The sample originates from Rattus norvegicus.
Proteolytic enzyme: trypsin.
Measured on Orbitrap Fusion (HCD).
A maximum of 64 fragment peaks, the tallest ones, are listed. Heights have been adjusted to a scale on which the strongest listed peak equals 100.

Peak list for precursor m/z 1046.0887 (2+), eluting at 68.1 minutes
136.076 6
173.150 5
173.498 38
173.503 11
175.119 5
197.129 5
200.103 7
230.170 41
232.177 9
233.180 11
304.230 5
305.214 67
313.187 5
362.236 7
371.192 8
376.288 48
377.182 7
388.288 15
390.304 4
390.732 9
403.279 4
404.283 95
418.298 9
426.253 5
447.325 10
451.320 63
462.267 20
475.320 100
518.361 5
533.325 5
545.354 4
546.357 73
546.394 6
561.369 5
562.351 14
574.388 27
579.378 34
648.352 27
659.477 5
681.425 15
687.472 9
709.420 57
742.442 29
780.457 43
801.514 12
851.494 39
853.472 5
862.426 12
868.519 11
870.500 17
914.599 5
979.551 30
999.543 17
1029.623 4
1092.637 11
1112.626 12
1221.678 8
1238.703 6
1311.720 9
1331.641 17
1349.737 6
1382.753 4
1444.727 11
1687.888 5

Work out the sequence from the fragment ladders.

The precursor at m/z 1046.0887, charge 2+, has a neutral mass of 2090.163 Da.

Reading the y ions from the C-terminus, with water plus a proton (19.018) as the start:
y1 451.320: +432.302 = K(+304.21)
y2 579.378: +128.058 = Q
y3 742.442: +163.064 = Y
y4 870.500: +128.058 = Q
y5 999.543: +129.043 = E
y6 1112.626: +113.083 = L/I
y8 1311.720: +199.094 = a gap, perhaps A + Q
y9 1382.753: +71.033 = A
y? 1687.888: +305.135 = a gap that this step does not resolve
Last y ion to whole peptide (MH+): 403.28 = V with the terminal +304.21

Stepping through the b ions from the N-terminus, beginning from a proton (1.007):
b1 404.283: +403.276 = V with the terminal +304.21
b2 475.320: +71.037 = A
b3 546.357: +71.037 = A
b4 709.420: +163.063 = Y
b5 780.457: +71.037 = A
b6 851.494: +71.037 = A
b7 979.551: +128.057 = Q
b8 1092.637: +113.086 = L/I
b9 1221.678: +129.041 = E
b10 1349.737: +128.059 = Q
Remainder from the last b ion to MH+ minus water: 723.42 = a gap that this step does not resolve

[TMTpro]-VAAYAAQLEQYQK[TMTpro], calculated mass 2090.166 Da, is the peptide that was matched. These steps cannot tell L from I.

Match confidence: almost certain
Assignments:
Y immonium: 136.076
internal AQ: 200.103
intact tag: 305.214
internal AQL: 313.187
internal QLE: 371.192
a1+: 376.288
internal AAYA: 377.182
b1+: 404.283
a2+: 447.325
y1+: 451.320
b2+: 475.320
a3+: 518.361
b3+: 546.357
y2-H2O+: 561.369
y2-NH3+: 562.351
y2+: 579.378
a4+: 681.425
b4+: 709.420
y3+: 742.442
b5+: 780.457
b6+: 851.494
y4-NH3+: 853.472
y4+: 870.500
b7+: 979.551
y5+: 999.543
b8+: 1092.637
y6+: 1112.626
b9+: 1221.678
y8+: 1311.720
b10+: 1349.737
y9+: 1382.753
y12+: 1687.888
Probable co-eluting peptide: [TMTpro]-IDDIPGLSDTSPDLSSR/2 at m/z 1046.54, with y1+ 175.119, y4+ 462.267, b2+ 533.325, b3+ 648.352, y8+ 862.426, y13+ 1331.641, y14+ 1444.727